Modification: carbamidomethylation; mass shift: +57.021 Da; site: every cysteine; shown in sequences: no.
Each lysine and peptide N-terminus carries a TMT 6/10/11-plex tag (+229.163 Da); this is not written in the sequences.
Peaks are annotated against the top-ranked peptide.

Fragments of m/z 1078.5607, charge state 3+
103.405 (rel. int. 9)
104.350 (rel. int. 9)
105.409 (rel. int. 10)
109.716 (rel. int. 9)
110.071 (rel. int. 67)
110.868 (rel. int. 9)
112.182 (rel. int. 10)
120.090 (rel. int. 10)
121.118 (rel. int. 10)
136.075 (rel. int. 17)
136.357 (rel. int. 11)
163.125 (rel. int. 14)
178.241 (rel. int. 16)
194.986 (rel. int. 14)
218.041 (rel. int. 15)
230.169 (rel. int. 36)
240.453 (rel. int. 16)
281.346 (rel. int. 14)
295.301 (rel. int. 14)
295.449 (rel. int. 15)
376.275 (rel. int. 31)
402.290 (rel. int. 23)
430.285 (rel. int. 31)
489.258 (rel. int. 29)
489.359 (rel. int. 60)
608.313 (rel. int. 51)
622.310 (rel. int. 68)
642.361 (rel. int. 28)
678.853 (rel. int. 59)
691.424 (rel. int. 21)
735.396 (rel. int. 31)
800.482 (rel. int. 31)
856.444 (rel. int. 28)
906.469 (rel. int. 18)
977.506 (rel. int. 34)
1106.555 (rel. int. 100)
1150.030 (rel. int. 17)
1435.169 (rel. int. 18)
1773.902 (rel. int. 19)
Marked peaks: 376.275 is y1 +K, 489.359 is y2 +I, 691.424 is y4 +SD, 430.285 is b2 +SI, 642.361 is b4 +PD, 906.469 is b6 +TY, 977.506 is b7 +A, 1106.555 is b8 +E, 622.310 is b9²⁺ +H, 678.853 is b10²⁺ +L, 735.396 is b11²⁺ +I, 856.444 is b14²⁺ +ANG, 402.290 is a2, 110.071 is imm H, 136.075 is imm Y, 230.169 is intact tag
Top hit: SIPDTYAEHLIANGLMTEEEVSDIK, probability 99%
Mods: only the fixed ones
Matched intensity: 64%
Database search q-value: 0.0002
Protein: 2-oxoadipate dehydrogenase complex component E1 (DHTKD1, A0ABI7Y358)
Position in protein: 458-482
Observed mass: 3232.660 Da
Stretches of unproven order: S1-I2, P3-D4, T5-Y6, A12-G14, L15-V21, S22-D23

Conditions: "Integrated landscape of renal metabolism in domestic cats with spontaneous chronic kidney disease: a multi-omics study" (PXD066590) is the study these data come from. The sample comes from Felis catus. Conditions of this sample: material: kidney cortex. Protease for the digest: trypsin. Which instrument? Orbitrap Fusion Lumos.